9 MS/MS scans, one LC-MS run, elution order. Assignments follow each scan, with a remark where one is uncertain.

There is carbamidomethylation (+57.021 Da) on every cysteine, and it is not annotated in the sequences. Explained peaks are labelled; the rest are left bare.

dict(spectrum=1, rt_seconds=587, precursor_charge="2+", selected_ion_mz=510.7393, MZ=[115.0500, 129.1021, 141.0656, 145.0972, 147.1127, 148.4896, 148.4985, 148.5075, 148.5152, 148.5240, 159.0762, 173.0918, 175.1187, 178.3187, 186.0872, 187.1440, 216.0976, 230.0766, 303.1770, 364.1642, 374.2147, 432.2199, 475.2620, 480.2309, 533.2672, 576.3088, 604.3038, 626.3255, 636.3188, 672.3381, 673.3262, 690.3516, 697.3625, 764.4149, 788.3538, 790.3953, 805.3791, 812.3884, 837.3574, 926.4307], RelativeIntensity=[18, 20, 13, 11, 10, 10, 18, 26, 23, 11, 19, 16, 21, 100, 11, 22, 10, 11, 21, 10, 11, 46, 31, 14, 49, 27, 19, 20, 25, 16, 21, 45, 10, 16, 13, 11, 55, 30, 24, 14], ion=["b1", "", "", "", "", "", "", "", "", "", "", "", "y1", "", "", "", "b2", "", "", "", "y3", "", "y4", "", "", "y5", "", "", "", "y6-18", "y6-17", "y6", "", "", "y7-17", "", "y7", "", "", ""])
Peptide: [Carbamyl]-ATDNTTQAR
Assignment confidence: probable, 85%
Also possible: none in contention

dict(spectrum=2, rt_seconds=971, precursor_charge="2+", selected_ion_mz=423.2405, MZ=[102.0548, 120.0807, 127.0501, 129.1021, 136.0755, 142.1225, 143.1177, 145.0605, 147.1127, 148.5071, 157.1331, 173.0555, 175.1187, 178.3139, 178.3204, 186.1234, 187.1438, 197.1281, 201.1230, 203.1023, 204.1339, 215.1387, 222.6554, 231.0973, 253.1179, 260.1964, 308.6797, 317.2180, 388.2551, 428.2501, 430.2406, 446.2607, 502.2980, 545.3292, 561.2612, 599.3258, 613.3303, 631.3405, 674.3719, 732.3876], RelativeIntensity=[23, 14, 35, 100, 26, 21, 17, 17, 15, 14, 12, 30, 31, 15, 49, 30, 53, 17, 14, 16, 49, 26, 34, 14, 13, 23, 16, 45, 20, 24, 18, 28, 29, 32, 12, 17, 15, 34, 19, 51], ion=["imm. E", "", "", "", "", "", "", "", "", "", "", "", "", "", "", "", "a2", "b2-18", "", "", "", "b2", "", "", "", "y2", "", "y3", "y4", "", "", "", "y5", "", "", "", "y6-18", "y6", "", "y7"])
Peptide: LTENAGKL
Assignment confidence: secure, 99%
Also possible: none in contention
Specificity: one end was not made by the enzyme

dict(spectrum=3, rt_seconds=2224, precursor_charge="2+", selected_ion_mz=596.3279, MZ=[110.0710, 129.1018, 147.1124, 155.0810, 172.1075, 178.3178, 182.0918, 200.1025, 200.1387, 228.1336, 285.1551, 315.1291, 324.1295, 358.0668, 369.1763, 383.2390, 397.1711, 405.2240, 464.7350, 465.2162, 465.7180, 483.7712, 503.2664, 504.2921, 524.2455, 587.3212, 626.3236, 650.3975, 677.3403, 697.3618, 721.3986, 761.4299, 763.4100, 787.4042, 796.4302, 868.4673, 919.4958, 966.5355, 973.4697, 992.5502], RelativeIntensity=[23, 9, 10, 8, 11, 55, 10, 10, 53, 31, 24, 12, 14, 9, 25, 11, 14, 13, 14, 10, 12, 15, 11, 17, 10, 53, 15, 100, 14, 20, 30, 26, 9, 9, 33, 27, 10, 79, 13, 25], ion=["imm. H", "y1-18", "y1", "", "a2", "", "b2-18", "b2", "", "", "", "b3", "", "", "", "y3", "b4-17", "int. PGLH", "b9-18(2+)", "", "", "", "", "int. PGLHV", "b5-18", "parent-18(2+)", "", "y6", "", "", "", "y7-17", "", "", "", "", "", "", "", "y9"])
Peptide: QADVQPGLHVK
Assignment confidence: secure, 99%
Also possible: none in contention
Specificity: one end was not made by the enzyme

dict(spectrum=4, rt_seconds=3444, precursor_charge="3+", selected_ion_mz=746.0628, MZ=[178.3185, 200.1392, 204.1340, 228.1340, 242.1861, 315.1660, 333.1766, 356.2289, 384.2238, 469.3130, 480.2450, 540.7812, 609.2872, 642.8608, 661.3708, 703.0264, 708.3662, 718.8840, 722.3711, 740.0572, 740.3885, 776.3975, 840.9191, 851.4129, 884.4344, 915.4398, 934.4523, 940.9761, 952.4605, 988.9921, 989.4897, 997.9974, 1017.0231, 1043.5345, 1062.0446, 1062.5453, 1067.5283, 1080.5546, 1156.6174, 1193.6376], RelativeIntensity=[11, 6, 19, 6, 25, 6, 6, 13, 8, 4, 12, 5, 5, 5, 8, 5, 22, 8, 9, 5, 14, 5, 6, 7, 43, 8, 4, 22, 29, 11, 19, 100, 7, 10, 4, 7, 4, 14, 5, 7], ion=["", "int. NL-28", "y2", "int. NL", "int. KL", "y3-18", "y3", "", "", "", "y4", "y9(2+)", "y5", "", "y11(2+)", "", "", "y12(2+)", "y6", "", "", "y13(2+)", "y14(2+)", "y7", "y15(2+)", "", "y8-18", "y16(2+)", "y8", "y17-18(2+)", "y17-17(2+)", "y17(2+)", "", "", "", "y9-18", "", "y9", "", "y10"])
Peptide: LQNLSQ[Deamidated]DDKLKTELEFEGK
Assignment confidence: probable, 90%
Also possible: none in contention

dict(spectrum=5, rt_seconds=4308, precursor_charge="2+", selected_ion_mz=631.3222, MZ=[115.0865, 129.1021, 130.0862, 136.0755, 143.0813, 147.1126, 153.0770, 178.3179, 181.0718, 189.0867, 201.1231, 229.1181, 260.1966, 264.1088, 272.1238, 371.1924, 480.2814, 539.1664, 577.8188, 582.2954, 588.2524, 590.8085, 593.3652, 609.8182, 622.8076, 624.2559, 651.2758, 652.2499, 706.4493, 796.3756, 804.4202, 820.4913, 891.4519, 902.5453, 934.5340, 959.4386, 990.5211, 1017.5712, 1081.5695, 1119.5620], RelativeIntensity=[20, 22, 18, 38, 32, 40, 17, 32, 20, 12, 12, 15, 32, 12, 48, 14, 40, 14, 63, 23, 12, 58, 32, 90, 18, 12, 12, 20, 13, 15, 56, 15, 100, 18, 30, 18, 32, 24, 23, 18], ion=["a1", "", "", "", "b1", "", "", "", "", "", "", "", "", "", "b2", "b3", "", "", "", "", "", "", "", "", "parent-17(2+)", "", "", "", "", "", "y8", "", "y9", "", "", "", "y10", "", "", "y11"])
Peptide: [Carbamyl]-VEVSGDSVAVTR
Assignment confidence: outside chance, 35%
Also possible: none in contention

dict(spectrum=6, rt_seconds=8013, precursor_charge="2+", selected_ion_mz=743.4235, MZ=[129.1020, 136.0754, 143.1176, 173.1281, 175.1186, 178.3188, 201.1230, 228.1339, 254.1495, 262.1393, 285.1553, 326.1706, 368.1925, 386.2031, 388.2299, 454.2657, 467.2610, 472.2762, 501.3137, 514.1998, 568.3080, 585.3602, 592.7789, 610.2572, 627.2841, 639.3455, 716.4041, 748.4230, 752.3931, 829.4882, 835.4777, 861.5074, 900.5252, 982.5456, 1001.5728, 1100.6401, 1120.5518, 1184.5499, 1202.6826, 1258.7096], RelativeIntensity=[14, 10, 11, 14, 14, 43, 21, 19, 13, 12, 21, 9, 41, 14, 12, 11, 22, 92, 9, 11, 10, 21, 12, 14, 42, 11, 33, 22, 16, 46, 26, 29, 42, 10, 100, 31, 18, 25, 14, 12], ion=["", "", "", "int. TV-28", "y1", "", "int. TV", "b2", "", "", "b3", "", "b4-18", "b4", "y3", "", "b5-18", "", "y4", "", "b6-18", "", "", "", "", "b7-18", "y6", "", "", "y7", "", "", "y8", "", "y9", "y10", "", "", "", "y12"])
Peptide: [Carbamyl]-ALGTVTALNTINVR
Assignment confidence: probable, 85%
Also possible: none in contention

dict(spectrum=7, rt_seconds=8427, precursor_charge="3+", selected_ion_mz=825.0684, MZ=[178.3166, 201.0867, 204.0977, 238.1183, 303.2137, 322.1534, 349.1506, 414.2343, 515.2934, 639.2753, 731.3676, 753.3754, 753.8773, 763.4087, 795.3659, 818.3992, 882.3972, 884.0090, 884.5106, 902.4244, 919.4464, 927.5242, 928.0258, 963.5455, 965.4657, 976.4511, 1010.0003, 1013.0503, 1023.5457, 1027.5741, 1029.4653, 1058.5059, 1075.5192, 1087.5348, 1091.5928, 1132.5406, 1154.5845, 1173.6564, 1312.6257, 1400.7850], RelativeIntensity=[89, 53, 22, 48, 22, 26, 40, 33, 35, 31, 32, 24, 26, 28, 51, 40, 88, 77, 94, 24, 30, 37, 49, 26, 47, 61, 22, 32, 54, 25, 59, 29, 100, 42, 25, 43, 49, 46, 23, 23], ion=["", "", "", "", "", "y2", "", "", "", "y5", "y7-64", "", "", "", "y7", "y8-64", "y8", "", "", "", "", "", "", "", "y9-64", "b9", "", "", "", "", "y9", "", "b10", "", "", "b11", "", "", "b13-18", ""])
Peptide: VPGFEQGNFVGPTLFSGVTTDM[Oxidation]R with an M+1 precursor
Assignment confidence: probable, 90%
Also possible: none in contention

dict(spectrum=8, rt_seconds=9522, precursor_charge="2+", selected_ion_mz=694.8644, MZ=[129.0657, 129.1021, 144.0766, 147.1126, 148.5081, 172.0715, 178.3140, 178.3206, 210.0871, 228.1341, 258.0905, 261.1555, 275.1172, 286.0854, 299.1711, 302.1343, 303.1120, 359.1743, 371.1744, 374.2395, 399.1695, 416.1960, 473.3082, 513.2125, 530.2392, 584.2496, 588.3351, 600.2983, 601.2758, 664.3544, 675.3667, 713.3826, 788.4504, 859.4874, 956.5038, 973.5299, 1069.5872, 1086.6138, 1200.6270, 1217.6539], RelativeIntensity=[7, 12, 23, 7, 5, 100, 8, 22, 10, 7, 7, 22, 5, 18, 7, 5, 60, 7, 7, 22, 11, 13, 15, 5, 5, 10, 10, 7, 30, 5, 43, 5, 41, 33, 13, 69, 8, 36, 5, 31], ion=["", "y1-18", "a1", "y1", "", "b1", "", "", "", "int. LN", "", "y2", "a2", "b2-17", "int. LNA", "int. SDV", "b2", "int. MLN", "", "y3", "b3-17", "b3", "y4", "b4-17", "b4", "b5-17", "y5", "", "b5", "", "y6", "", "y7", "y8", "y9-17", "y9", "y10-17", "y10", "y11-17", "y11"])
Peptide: [Carbamyl]-QMLNALSDVLNK
Assignment confidence: favoured, 80%
Also possible: none in contention

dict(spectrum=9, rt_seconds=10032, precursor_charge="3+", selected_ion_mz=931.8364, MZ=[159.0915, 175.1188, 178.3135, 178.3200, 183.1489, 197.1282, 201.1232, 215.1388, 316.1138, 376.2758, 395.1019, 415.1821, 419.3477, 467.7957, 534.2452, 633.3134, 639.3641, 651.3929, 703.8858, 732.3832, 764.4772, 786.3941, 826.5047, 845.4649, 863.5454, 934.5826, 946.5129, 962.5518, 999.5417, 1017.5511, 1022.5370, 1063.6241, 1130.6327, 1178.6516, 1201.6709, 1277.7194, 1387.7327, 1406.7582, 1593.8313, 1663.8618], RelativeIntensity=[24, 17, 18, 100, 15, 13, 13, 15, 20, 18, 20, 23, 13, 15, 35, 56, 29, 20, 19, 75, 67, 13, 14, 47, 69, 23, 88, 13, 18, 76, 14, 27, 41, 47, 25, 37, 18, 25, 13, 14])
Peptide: unknown

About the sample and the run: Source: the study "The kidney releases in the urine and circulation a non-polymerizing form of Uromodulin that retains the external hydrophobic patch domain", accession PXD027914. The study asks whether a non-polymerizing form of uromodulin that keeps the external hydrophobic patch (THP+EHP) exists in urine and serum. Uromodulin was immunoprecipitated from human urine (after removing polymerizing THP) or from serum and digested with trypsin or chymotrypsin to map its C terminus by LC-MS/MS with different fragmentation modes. Experimental condition: organism: Homo sapiens; method: Orbitrap Fusion Lumos, trypsin digest, EThcD. Digestion was done with trypsin. The data were collected using HCD fragmentation.